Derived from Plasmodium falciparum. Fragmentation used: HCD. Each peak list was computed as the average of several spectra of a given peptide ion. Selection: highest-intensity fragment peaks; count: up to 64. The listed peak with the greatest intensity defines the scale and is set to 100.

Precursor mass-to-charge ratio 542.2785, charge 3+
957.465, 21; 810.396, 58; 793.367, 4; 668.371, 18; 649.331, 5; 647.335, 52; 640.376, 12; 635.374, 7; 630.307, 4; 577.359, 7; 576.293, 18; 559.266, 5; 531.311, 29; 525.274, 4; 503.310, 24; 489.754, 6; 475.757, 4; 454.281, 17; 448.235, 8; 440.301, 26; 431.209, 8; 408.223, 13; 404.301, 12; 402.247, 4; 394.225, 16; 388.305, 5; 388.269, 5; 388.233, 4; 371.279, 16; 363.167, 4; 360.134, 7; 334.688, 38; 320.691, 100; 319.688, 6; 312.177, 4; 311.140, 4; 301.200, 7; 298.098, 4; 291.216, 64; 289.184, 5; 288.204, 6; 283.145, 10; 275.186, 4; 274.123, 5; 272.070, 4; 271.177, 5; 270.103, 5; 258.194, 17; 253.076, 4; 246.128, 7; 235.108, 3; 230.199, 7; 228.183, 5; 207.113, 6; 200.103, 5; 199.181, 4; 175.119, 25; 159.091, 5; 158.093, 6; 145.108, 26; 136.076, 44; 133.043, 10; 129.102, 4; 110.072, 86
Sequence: (itraq4)-IIC(cam)HFYAQC(cam)LR [near certain, 99%]
Molecular formula: C70[13C]3H113N20[15N]O17S2; Matched intensity: 66%; Cleavages seen: 10 of 10; Protein: V-type proton ATPase catalytic subunit A (vapA, Q76NM6); Residues: 537-547; Order not shown by the fragments: none
Matched peaks:
| m/z | ion |
|---|---|
| 175.119 | y_1 +R |
| 288.204 | y_2 +L |
| 448.235 | y_3 +C(cam) |
| 576.293 | y_4 +Q |
| 647.335 | y_5 +A |
| 810.396 | y_6 +Y |
| 957.465 | y_7 +F |
| 258.194 | b_1 +(itraq4)-I |
| 371.279 | b_2 +I |
| 531.311 | b_3 +C(cam) |
| 668.371 | b_4 +H |
| 334.688 | b_4(2+) |
| 408.223 | b_5(2+) +F |
| 489.754 | b_6(2+) +Y |
| 525.274 | b_7(2+) +A |
| 158.093 | y_1-NH3 |
| 271.177 | y_2-NH3 |
| 431.209 | y_3-NH3 |
| 559.266 | y_4-NH3 |
| 630.307 | y_5-NH3 |
| 793.367 | y_6-NH3 |
| 230.199 | a_1 |
| 503.310 | a_3 |
| 640.376 | a_4 |
| 200.103 | internal-AQ |
| 207.113 | internal-YA-CO |
| 235.108 | internal-YA |
| 246.128 | internal-IC(cam)-CO |
| 270.103 | internal-C(cam)H-CO |
| 274.123 | internal-IC(cam) |
| 283.145 | internal-FY-CO |
| 298.098 | internal-C(cam)H |
| 311.140 | internal-FY |
| 360.134 | internal-AQC(cam) |
| 363.167 | internal-YAQ |
| 110.072 | imm(H) |
| 133.043 | imm(C(cam)) |
| 136.076 | imm(Y) |
| 145.108 | tag ion |